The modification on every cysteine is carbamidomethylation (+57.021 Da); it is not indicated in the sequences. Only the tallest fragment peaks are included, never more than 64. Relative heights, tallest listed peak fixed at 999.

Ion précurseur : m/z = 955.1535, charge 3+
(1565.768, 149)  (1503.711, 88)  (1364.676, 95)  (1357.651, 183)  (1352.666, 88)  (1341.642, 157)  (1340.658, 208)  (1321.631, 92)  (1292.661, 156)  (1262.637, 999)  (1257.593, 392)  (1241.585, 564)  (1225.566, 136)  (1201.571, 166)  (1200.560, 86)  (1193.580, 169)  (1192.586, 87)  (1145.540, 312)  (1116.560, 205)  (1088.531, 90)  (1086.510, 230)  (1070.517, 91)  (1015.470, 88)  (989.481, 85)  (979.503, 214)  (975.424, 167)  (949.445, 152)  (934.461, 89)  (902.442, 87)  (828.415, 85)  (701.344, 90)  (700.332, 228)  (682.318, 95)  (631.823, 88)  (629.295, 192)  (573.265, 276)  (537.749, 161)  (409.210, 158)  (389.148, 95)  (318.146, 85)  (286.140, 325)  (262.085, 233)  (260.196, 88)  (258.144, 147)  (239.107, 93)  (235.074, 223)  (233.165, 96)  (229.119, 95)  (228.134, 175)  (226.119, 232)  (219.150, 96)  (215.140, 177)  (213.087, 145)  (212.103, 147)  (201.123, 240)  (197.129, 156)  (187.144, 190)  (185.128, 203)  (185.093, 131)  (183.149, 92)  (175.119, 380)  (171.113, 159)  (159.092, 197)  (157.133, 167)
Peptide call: NMISGSAQADVALLMVPADGNFTTAIQK
Certainty: 0.60
Assigned peaks: 258.144 -> y(2)-NH3 | 286.140 -> ADV internal | 631.823 -> y(12)^2 | 975.424 -> b(10) | 979.503 -> y(9) | 1145.540 -> b(12) | 1241.585 -> b(13)-NH3 | 1262.637 -> y(12)

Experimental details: Digestion of the proteins employed trypsin. Data acquired on Q Exactive.